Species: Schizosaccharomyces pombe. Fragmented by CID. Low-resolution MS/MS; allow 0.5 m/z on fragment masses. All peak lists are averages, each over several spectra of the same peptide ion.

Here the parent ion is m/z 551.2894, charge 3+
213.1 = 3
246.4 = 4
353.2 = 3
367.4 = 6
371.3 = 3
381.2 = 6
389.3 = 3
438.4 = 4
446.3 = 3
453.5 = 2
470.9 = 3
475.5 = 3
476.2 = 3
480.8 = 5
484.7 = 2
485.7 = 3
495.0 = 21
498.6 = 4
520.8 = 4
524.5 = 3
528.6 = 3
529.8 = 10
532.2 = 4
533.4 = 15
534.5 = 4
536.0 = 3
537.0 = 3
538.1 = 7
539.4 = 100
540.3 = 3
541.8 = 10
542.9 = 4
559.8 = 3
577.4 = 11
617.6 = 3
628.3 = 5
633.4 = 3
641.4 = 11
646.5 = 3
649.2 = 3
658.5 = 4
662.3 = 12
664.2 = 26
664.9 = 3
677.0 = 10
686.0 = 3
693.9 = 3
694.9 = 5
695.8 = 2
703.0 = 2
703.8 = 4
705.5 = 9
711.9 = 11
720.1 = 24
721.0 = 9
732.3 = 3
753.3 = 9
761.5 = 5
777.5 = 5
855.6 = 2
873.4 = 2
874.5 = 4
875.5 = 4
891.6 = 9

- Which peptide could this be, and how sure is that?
  KEIQYVNLSTDDVK
Confidence in the match: 0.99
Other candidates: -

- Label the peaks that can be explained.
  y2 at 246.4, y4 at 476.2, y5 at 577.4, y6 at 664.2, y7 at 777.5, y7 2+ at 389.3, y8 at 891.6, y8 2+ at 446.3, y11 2+ at 641.4, b3 at 371.3, b5 at 662.3, b6 at 761.5, b8 2+ at 495.0, b13 2+ or y13-H2O 2+ at 753.3

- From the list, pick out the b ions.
  b3, b5, b6 and b8.

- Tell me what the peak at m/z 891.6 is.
  The peak at m/z 891.6 is the ion y8, which here means the last 8 residues (NLSTDDVK), charge 1+.